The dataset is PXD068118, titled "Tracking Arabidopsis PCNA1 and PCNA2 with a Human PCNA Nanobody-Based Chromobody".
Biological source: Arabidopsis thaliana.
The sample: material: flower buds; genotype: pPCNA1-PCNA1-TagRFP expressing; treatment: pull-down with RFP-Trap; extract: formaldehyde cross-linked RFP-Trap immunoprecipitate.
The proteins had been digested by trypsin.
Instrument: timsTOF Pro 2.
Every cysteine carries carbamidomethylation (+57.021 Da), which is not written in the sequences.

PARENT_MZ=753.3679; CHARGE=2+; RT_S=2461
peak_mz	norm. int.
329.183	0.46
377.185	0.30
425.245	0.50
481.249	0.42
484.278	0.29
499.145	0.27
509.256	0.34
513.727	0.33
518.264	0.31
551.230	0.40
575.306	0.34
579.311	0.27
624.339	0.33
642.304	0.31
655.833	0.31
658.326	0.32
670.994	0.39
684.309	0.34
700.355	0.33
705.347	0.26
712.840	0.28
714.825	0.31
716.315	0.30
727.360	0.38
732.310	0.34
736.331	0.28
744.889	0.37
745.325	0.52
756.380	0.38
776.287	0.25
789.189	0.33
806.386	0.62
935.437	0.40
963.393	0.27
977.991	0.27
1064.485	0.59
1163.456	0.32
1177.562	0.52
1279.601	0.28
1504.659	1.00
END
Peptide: TQVLEELDSAADSK (very likely, 90%)
Precursor mass error: -2.9 ppm; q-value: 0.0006
Peak assignments:
mz,ion
329.183,b3
425.245,b4-NH3
700.355,b6
806.386,y8
935.437,y9
1064.485,y10
1177.562,y11